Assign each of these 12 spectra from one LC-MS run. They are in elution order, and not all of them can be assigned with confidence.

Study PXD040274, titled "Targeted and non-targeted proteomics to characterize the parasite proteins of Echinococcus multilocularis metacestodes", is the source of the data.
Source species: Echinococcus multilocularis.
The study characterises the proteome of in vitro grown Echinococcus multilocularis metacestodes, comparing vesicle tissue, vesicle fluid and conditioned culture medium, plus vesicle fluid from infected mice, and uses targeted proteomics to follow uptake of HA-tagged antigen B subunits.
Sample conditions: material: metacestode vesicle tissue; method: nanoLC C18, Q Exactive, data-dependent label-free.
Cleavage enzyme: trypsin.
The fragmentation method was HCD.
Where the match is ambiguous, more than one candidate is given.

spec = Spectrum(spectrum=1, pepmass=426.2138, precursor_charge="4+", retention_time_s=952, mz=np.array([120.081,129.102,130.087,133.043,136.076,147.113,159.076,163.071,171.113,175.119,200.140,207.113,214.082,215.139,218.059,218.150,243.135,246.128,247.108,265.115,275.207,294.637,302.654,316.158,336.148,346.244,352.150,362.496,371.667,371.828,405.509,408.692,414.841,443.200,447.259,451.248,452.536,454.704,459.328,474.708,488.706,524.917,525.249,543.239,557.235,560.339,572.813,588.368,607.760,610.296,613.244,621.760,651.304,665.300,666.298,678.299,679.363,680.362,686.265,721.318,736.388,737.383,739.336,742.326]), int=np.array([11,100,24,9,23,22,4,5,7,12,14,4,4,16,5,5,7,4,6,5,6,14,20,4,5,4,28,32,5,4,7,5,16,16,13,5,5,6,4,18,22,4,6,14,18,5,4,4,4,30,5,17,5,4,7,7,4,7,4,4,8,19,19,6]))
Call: no peptide assigned

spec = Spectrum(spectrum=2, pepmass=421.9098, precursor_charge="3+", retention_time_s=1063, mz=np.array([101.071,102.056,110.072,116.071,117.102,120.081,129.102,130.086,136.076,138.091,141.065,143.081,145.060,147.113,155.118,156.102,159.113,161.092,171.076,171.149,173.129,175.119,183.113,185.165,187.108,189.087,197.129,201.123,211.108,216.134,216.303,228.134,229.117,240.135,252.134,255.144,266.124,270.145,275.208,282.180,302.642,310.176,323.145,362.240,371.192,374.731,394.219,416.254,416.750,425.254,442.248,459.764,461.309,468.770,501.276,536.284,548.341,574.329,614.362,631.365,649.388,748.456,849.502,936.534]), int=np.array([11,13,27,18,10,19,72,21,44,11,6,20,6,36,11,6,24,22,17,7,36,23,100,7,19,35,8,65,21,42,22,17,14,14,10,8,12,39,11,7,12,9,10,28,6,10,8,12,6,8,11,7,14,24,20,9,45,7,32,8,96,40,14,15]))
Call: no reliable match

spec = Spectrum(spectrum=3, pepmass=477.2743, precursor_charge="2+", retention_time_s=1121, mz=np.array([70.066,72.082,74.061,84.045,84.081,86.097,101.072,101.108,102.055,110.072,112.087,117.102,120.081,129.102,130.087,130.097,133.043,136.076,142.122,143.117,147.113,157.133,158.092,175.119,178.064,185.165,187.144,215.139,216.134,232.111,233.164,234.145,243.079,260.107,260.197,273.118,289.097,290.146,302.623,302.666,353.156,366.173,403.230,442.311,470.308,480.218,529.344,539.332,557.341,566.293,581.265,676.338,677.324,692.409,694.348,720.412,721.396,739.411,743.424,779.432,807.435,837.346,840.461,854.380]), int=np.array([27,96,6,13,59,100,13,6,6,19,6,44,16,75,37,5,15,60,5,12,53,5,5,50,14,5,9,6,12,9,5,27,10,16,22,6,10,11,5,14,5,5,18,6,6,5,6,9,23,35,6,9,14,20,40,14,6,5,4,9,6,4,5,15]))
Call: RISLSYSK
Conf.: 75%
Could also be: anything else (25%)
What each peak is: 84.081 is immonium K-NH3, 86.097 is immonium L/I, 101.108 is immonium K, 112.087 is immonium R-NH3, 129.102 is y1-H2O, 130.087 is y1-NH3, 136.076 is immonium Y, 147.113 is y1, 216.134 is y2-H2O, 234.145 is y2, 442.311 is a4, 470.308 is b4, 529.344 is a5, 539.332 is b5-H2O, 557.341 is b5, 779.432 is y7-H2O, 807.435 is b7
Probable co-eluting peptide: VC[Carbamidomethyl]QYLDR [z=2] - 175.119 is y1, 260.107 is b2, 290.146 is y2, 403.230 is y3, 566.293 is y4, 694.348 is y5, 854.380 is y6

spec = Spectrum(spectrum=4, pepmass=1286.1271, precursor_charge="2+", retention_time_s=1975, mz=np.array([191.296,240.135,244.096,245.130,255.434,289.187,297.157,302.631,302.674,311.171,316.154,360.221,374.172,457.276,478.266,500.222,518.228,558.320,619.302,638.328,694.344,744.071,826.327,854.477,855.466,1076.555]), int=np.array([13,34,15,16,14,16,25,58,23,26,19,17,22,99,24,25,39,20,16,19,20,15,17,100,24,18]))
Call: no confident match

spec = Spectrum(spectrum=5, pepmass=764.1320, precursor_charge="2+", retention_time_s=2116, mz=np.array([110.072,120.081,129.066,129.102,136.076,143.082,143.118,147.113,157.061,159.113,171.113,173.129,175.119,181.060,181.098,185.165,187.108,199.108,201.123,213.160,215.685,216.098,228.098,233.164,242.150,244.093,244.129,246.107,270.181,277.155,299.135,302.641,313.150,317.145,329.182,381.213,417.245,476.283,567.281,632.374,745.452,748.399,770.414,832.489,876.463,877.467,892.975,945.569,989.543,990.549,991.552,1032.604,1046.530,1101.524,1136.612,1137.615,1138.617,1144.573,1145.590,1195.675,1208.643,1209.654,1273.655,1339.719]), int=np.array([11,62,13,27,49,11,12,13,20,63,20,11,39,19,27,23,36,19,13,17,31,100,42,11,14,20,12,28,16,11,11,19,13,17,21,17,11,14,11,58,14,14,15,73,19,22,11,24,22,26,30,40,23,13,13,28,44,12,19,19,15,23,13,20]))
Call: unknown

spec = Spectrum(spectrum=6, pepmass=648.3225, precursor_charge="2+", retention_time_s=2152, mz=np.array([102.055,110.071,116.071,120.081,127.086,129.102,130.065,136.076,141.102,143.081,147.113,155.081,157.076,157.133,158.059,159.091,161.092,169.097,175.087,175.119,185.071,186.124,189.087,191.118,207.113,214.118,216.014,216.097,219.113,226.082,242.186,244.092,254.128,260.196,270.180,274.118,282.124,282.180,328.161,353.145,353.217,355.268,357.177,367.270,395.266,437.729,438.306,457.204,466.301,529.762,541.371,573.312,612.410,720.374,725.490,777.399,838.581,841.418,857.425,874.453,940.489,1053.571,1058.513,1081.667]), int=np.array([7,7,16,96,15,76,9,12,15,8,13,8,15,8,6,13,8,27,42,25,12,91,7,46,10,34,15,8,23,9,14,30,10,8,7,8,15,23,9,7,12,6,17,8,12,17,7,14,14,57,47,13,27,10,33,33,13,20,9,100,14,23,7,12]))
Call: unidentified
Several fragments fit a peptide of similar m/z: NVNEIIAPALIK [z=2] - 147.113 is y1, 214.118 is b2, 260.196 is y2, 328.161 is b3, 457.204 is b4, 541.371 is y5, 612.410 is y6, 725.490 is y7, 838.581 is y8, 1081.667 is y10

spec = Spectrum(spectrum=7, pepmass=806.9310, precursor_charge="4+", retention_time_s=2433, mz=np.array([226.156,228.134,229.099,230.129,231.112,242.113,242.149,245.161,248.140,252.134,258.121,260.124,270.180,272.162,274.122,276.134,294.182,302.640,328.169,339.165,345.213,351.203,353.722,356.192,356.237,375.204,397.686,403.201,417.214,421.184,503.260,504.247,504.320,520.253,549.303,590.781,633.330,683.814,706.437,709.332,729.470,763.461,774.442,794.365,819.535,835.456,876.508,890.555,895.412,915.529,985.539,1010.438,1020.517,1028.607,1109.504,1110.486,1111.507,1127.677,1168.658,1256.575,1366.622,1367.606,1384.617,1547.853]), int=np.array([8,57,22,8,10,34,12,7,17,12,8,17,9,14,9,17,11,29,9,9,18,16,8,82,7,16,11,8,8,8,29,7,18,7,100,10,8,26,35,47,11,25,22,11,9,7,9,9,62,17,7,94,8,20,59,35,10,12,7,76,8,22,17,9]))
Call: no peptide assigned
Several fragments fit a peptide of similar m/z: NIQFVDWC[Carbamidomethyl]PTGFK [z=2] - 228.134 is b2, 294.182 is y2, 351.203 is y3, 356.192 is b3, 503.260 is b4, 549.303 is y5, 709.332 is y6, 895.412 is y7, 1010.438 is y8, 1109.504 is y9, 1256.575 is y10

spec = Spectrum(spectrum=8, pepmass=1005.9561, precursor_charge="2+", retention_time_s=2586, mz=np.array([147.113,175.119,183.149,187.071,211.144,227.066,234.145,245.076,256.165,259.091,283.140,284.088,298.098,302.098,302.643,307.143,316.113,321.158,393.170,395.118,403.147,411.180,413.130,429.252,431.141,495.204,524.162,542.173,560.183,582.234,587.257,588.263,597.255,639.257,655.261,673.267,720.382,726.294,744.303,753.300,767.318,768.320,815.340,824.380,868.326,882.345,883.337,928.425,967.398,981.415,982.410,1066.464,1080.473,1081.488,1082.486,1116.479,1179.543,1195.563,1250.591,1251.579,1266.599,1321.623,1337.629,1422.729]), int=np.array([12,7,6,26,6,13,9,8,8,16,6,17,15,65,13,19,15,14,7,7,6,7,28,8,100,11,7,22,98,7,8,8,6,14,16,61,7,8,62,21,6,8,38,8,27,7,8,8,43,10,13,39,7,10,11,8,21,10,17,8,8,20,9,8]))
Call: not identified

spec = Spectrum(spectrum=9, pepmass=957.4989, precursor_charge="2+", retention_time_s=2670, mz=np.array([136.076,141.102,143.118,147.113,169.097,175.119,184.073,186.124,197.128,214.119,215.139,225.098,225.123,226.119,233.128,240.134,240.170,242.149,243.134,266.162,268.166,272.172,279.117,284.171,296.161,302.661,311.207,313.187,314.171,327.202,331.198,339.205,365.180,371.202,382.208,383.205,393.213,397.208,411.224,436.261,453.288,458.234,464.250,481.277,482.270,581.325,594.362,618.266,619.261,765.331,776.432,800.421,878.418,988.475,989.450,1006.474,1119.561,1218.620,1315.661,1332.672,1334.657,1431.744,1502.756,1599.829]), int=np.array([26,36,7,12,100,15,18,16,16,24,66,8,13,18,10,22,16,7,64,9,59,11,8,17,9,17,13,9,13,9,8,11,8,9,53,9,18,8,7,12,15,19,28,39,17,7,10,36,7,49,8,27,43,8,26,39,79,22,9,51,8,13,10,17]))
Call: unidentified

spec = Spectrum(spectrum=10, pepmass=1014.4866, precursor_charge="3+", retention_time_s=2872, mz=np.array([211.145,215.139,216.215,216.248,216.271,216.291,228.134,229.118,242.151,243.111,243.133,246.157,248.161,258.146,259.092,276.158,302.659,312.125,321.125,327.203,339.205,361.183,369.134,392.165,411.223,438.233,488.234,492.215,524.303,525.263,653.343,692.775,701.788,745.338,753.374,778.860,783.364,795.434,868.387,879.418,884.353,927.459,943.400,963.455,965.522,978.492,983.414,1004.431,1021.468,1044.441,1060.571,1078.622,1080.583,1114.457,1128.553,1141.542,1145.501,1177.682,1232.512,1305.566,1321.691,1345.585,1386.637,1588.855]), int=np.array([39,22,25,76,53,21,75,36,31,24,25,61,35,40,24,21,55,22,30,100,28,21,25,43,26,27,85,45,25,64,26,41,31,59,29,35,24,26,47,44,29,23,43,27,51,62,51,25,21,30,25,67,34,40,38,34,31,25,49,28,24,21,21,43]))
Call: SSHPIEVEVYSAQEVEEIFDEVSYQK
Conf.: 90%
Could also be: n/a
Formula: C135H201N31O49
Explained intensity: 17%
What each peak is: 258.146 is y2-NH3, 312.125 is b3, 438.233 is y3, 525.263 is y4, 753.374 is y6, 778.860 is b14²⁺, 879.418 is b8, 978.492 is b9, 1128.553 is y9, 1141.542 is b10, 1386.637 is y11

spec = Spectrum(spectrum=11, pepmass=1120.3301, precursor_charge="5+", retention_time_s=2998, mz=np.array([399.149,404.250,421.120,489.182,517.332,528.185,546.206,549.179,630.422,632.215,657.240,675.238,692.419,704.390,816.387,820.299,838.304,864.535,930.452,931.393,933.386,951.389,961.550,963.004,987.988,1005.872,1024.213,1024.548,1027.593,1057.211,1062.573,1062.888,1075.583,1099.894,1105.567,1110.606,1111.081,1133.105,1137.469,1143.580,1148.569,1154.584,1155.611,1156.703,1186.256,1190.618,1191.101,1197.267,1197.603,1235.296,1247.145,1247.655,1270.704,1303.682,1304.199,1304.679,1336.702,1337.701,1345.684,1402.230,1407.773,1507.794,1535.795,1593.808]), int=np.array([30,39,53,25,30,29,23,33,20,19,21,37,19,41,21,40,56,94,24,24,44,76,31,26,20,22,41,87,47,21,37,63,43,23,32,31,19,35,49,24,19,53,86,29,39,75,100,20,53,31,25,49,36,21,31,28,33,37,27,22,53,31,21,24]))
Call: none found

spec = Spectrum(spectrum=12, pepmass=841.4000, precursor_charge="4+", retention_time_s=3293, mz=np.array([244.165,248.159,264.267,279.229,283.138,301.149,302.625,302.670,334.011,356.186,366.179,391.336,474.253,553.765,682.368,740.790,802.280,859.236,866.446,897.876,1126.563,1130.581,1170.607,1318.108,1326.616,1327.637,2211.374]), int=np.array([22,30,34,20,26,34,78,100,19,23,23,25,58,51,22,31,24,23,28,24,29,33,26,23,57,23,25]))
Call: not identified